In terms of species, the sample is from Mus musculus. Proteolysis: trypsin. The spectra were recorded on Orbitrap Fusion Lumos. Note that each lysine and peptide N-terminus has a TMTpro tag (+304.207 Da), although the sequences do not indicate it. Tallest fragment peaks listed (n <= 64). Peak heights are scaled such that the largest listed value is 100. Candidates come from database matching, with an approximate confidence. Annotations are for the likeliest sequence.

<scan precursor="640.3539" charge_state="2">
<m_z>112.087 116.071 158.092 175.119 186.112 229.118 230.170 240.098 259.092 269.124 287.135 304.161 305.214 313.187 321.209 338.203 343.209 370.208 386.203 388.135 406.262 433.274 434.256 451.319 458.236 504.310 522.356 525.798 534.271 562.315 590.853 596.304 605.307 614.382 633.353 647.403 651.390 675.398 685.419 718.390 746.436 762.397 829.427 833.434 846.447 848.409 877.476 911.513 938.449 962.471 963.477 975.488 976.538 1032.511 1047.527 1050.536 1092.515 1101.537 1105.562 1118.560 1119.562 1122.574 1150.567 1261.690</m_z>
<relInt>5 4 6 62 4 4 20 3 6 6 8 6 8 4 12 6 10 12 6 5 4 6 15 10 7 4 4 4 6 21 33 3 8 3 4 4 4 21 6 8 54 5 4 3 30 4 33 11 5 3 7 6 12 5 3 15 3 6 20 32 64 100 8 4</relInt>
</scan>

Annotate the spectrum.
y1 +R at 175.119; y2 +E at 304.161; y4 +MV at 534.271; y5 +A at 605.307; y6 +L at 718.390; y7 +Q at 846.447; b1 +E at 434.256; b2 +Q at 562.315; b3 +L at 675.398; b4 +A at 746.436; b5 +M at 877.476; b6 +V at 976.538; y1-17 at 158.092; y2-17 at 287.135; y3-17 at 386.203; y7-17 at 829.427; a1 at 406.262; a3 at 647.403; internal QLA at 313.187; imm(R-17) at 112.087; intact tag at 305.214

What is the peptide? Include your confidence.
EQLAMVER
Reliability: near certain, 99%
Could also be: none close